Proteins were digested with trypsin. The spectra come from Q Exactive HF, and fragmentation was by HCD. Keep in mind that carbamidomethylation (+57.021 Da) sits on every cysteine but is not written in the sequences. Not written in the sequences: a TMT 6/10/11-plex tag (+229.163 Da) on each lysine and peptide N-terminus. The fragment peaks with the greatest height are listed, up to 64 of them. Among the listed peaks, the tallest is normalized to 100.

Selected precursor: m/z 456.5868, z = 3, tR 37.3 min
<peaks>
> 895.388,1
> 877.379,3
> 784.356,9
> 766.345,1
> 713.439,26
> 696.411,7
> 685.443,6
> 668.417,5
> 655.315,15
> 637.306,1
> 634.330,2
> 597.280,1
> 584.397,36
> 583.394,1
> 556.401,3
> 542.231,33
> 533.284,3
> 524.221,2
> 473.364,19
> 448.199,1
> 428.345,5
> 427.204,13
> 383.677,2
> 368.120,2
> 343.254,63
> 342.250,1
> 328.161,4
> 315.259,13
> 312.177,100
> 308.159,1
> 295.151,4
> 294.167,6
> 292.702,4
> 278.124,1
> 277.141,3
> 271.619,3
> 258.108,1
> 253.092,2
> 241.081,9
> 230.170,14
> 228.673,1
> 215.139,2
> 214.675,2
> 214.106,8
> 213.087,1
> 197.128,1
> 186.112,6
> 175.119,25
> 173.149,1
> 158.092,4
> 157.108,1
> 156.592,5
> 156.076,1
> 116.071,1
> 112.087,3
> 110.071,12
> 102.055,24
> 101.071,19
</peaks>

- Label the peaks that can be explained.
  175.119 y1 +R, 312.177 y2 +H, 156.592 y2²⁺, 427.204 y3 +D, 214.106 y3²⁺, 542.231 y4 +N(deam), 271.619 y4²⁺, 655.315 y5 +L, 328.161 y5²⁺, 784.356 y6 +E, 343.254 b1 +L, 584.397 b3 +LQ, 713.439 b4 +E, 157.108 y1-H2O, 158.092 y1-NH3, 294.167 y2-H2O, 295.151 y2-NH3, 524.221 y4-H2O, 637.306 y5-H2O, 766.345 y6-H2O, 383.677 y6-H2O²⁺, 895.388 y7-NH3, 448.199 y7-NH3²⁺, 696.411 b4-NH3, 315.259 a1, 428.345 a2, 556.401 a3, 685.443 a4, 253.092 internal DH, 258.108 internal QE, 368.120 internal N(deam)DH, 101.071 imm(Q), 102.055 imm(E), 110.071 imm(H), 112.087 imm(R-NH3), 230.170 intact tag

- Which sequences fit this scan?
  - LLQELN(deam)DHR (prob. 99%)

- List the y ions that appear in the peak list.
  y1, y2, y3, y4, y5 and y6.

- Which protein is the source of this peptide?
  Hemocyanin subunit 6 (K4EJG5), residues 90 to 98.